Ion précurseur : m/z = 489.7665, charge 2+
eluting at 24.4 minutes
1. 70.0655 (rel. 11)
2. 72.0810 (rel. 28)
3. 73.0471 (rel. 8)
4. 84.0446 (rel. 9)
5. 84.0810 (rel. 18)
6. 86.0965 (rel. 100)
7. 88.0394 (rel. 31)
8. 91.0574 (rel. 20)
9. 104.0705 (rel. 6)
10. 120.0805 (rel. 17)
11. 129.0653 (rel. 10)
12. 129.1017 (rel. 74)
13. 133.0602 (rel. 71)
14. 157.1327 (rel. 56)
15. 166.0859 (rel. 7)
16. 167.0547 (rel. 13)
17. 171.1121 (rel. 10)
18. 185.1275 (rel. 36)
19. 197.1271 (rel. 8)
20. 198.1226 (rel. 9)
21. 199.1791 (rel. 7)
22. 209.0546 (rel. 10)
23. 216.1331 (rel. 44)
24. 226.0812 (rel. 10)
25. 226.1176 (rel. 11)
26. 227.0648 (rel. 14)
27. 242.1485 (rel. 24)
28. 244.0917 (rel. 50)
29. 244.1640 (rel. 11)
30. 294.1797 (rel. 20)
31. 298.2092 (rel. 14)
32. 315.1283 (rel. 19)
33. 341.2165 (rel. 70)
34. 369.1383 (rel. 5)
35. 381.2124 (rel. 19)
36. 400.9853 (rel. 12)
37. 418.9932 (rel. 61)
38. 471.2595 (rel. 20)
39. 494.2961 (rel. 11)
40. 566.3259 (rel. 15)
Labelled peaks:
166.0859,y1
294.1797,y2
381.2124,y3
494.2961,y4
244.0917,b2
315.1283,b3
226.0812,b2-H2O
227.0648,b2-NH3
369.1383,b4-NH3
88.0394,a1
242.1485,AAV internal
72.0810,immonium V
84.0446,immonium Q-NH3
84.0810,immonium K-NH3
86.0965,immonium L/I
120.0805,immonium F
Interpretation: DQAAVISKF (prob. 99%)
Modified residues: none
Elemental formula: C44H71N11O14
Calculated monoisotopic mass: 977.5182 Da
Precursor error: +0.3 ppm
Explained intensity: 39%
Bonds covered: 6 of 8
Source protein: COMM domain-containing protein 1 (COMMD1, Q8N668)
Location: 89-97

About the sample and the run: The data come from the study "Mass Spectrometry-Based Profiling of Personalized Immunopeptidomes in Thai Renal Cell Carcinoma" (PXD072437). Taxon: Homo sapiens. The sample: material: kidney tumour tissue; clinical group: renal cell carcinoma; extract: HLA class I immunopeptides (W6/32 immunoprecipitation); fraction: 2. The experiment did not involve protease digestion of the sample. Spectrometer: Q Exactive HF.